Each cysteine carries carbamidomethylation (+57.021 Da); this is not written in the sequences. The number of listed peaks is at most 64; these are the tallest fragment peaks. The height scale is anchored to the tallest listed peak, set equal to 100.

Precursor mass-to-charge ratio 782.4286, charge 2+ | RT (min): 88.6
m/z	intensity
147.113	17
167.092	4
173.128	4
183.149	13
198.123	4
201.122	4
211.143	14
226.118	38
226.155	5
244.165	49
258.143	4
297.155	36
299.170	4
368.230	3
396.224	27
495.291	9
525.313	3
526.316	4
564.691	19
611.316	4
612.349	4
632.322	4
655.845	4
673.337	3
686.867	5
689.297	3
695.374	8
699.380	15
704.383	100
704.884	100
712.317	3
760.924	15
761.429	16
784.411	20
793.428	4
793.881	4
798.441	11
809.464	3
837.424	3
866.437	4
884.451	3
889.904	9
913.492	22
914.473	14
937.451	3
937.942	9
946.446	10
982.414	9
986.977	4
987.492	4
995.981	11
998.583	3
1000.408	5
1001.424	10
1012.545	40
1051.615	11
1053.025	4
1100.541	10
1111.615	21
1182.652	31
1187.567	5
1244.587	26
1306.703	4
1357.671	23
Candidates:
#1 (carb)-IPQAVVDVSSHLQK: 0.99
Modifications: carbamylation on the N-terminus
Precursor mass error: +0.6 ppm
Explained intensity: 50%
Backbone bonds with an ion: 10 of 13
Protein match: Volume-regulated anion channel subunit LRRC8C (LRRC8C, Q8TDW0)
Protein positions: 556-569
Organism: Homo sapiens
Neutral mass: 1562.843 Da
Order not shown by the fragments: V6-D7, H11-Q13
What each peak is:
147.113	17	y1
167.092	4	?
173.128	4	?
183.149	13	?
198.123	4	?
201.122	4	?
211.143	14	?
226.118	38	?
226.155	5	a2
244.165	49	?
258.143	4	y2-17
297.155	36	int PQA
299.170	4	int QAV
368.230	3	?
396.224	27	int PQAV
495.291	9	int PQAVV
525.313	3	y4
526.316	4	?
564.691	19	?
611.316	4	?
612.349	4	y5
632.322	4	?
655.845	4	y12(2+)
673.337	3	?
686.867	5	?
689.297	3	?
695.374	8	y13-18(2+)
699.380	15	y6
704.383	100	y13(2+)
704.884	100	y13(2+) 13C
712.317	3	?
760.924	15	?
761.429	16	?
784.411	20	?
793.428	4	?
793.881	4	?
798.441	11	y7
809.464	3	?
837.424	3	?
866.437	4	?
884.451	3	?
889.904	9	?
913.492	22	?
914.473	14	?
937.451	3	?
937.942	9	?
946.446	10	?
982.414	9	?
986.977	4	?
987.492	4	?
995.981	11	?
998.583	3	?
1000.408	5	?
1001.424	10	?
1012.545	40	y9
1051.615	11	?
1053.025	4	?
1100.541	10	?
1111.615	21	y10
1182.652	31	y11
1187.567	5	?
1244.587	26	?
1306.703	4	?
1357.671	23	?

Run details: The biological material was derived from Homo sapiens. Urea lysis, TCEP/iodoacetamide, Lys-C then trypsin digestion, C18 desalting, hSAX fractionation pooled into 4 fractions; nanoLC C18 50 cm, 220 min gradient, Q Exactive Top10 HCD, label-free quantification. Conditions of this sample: strain: NB4; material: cells; medium: RPMI-1640; method: label-free nanoLC-MS/MS, Q Exactive, Top10 HCD. Protein cleavage by trypsin. Peptide fragmentation: HCD.